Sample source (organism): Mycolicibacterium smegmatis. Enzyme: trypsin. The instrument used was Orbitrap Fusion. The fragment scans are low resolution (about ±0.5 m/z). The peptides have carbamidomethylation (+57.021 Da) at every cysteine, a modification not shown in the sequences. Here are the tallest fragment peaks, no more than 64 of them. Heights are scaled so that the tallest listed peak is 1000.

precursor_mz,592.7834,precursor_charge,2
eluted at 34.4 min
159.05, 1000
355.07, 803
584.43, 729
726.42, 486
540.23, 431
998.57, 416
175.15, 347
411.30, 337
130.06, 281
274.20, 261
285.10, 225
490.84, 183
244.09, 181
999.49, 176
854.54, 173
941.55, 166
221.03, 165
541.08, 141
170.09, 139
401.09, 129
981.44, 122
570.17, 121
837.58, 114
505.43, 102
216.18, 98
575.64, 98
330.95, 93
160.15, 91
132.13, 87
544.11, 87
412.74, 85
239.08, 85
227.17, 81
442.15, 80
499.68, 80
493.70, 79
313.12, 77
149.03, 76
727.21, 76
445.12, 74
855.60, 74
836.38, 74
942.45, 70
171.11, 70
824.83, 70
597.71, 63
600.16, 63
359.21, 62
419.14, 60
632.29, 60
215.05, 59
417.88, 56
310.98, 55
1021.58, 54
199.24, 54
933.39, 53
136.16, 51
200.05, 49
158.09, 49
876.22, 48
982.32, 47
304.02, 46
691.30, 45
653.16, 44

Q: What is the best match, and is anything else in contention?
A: WGSQWEHVR - confident

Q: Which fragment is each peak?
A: 158.09 = y1-NH3, 175.15 = y1, 216.18 = a2, 227.17 = b2-NH3, 244.09 = b2, 274.20 = y2, 313.12 = b3-H2O, 411.30 = y3, 442.15 = b4-NH3, 490.84 = y8-H2O++, 540.23 = y4, 541.08 = y4 iso1, 726.42 = y5, 836.38 = y6-H2O, 854.54 = y6, 855.60 = y6 iso1, 941.55 = y7, 942.45 = y7 iso1, 981.44 = y8-NH3, 982.32 = y8-NH3 iso1, 998.57 = y8, 999.49 = y8 iso1

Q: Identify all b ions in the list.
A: b2.